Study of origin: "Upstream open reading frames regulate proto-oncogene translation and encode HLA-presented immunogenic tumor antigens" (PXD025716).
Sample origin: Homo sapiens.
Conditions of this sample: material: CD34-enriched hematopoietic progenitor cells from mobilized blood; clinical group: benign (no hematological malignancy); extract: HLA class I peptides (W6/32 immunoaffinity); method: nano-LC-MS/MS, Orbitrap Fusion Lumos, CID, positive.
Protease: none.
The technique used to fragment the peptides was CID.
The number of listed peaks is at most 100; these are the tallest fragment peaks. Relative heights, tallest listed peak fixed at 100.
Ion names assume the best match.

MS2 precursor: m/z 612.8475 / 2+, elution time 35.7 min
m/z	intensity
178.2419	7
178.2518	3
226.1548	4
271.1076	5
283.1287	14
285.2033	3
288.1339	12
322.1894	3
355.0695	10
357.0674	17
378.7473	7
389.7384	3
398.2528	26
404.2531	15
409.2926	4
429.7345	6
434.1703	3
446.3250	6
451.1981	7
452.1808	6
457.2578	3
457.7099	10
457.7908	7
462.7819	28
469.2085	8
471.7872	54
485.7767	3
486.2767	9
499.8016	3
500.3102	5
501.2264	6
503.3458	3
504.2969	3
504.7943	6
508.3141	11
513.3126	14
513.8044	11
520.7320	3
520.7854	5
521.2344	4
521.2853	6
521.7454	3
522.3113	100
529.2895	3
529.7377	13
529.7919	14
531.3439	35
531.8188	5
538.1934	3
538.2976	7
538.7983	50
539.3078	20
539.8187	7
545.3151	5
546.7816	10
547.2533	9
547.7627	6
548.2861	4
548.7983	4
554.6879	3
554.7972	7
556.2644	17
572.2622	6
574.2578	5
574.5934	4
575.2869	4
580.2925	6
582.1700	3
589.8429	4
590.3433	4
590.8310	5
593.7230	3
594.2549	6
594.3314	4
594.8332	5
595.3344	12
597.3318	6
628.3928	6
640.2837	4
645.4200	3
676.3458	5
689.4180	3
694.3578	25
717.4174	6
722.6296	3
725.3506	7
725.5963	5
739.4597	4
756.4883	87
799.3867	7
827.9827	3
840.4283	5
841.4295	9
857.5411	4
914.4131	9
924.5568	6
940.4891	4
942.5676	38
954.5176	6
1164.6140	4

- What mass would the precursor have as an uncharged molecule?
  1223.680 Da, i.e. (m/z − 1.00728) × 2.

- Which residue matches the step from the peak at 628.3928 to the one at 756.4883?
  A difference of 128.0955 is observed; it matches lysine (K), residue mass 128.0950.

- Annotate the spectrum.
  283.13 y2 +TY, 469.21 y3 +W, 694.36 y5 +PK, 841.43 y6 +F, 940.49 y7 +V, 548.80 y8^2+ +R, 285.20 b2 +KR, 531.34 b4 +VF, 628.39 b5 +P, 756.49 b6 +K, 378.75 b6^2+, 942.57 b7 +W, 471.79 b7^2+, 522.31 b8^2+ +T, 451.20 y3-18, 676.35 y5-18, 739.46 b6-17, 924.56 b7-18, 462.78 b7-18^2+, 503.35 a4, 226.15 int(PK), 288.13 int(WT)

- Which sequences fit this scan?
  KRVFPKWTY
Estimated confidence: firm

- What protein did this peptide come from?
  Pre-rRNA-processing protein TSR1 homolog (TSR1, Q2NL82), residues 771 to 779.

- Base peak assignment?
  The peak at m/z 522.3113 is the ion b8^2+, which here means the first 8 residues (KRVFPKWT), charge 2+.